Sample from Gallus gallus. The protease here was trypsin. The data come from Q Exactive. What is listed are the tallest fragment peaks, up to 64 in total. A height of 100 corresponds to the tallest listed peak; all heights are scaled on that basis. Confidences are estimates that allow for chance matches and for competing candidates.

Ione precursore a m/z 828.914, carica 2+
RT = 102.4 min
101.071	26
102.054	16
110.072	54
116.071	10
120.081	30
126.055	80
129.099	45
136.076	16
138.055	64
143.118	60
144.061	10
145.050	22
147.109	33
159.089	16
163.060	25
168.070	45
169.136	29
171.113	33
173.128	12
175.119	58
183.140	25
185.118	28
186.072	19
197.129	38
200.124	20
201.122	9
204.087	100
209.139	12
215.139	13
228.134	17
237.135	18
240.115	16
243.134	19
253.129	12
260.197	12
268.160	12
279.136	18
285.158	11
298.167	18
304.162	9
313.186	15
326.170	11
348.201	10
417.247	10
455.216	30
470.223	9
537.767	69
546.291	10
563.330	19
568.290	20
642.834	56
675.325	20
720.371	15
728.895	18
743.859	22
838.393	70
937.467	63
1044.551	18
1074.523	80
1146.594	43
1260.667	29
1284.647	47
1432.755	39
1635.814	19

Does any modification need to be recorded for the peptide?
Nope.

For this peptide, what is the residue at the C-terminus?
That is arginine (R).

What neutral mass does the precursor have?
With 1.00728 as the proton mass, (m/z − 1.00728) × 2 = 1655.813 Da.

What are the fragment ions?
{"175.119": "y1", "304.162": "y2", "417.247": "y3", "546.291": "y4", "675.325": "y5", "838.393": "y6", "937.467": "y7", "1074.523": "y8", "537.767": "y8++", "1284.647": "y10", "642.834": "y10++", "743.859": "y12++", "171.113": "b2", "470.223": "b5", "720.371": "b7", "143.118": "a2", "326.170": "int DPI", "348.201": "int PIH", "102.054": "imm. E", "110.072": "imm. H", "136.076": "imm. Y"}

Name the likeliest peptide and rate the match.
{"GISDPIHVYEEIER": "secure, 99%"}